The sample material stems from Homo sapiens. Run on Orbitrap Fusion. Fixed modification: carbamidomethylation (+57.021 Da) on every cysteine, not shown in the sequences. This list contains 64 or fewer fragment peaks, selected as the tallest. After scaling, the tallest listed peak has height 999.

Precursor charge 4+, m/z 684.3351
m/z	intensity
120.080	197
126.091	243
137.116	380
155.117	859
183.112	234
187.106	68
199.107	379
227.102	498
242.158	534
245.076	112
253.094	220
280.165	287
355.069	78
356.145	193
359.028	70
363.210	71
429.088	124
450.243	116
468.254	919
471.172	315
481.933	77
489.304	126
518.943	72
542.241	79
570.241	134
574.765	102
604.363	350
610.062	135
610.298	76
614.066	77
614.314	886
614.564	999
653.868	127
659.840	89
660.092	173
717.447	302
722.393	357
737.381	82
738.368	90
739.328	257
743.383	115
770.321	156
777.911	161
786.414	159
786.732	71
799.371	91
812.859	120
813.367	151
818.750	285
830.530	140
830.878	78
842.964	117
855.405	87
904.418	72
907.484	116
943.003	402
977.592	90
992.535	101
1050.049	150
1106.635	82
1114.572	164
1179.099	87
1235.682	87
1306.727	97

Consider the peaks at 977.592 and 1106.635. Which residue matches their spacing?
The observed gap, 129.043, agrees with the residue mass of glutamate (E), 129.043.

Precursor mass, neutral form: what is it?
Using (m/z − 1.00728) × 4, the mass is 2733.311 Da.

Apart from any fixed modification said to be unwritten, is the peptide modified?
Yes, namely phosphorylation on S1, a heavy SILAC label on K19 and a heavy SILAC label on K23.

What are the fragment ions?
242.158 y2 +SK[Label:13C(6)15N(2)], 468.254 y4 +PE, 604.363 y5 +K[Label:13C(6)15N(2)], 717.447 y6 +I, 830.530 y7 +L, 977.592 y8 +F, 489.304 y8 2+, 1106.635 y9 +E, 1235.682 y10 +E, 1306.727 y11 +A, 653.868 y11 2+, 722.393 y12 2+ +H, 481.933 y12 3+, 786.414 y13 2+ +Q, 842.964 y14 2+ +I, 907.484 y15 2+ +E, 943.003 y16 2+ +A, 992.535 y17 2+ +V, 1050.049 y18 2+ +D, 1114.572 y19 2+ +E, 743.383 y19 3+, 1179.099 y20 2+ +E, 818.750 y21 3+ +P, 614.314 y21 4+, 137.116 y1-H2O, 450.243 y4-H2O, 777.911 y13-NH3 2+, 183.112 b2-H3PO4, 280.165 b3-H3PO4, 253.094 a2, 659.840 precursor-H3PO4 4+, 199.107 int(PE-CO), 227.102 int(PE), 245.076 int(ED), 356.145 int(PEE), 363.210 int(K[Label:13C(6)15N(2)]PE), 471.172 int(PEED), 570.241 int(PEEDV), 120.080 imm(F), 614.564 y21 4+ iso1, 660.092 precursor-H3PO4 4+ iso1

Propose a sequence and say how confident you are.
S[Phospho]LPEEDVAEIQHAEEFLIK[Label:13C(6)15N(2)]PESK[Label:13C(6)15N(2)] - very high, 99%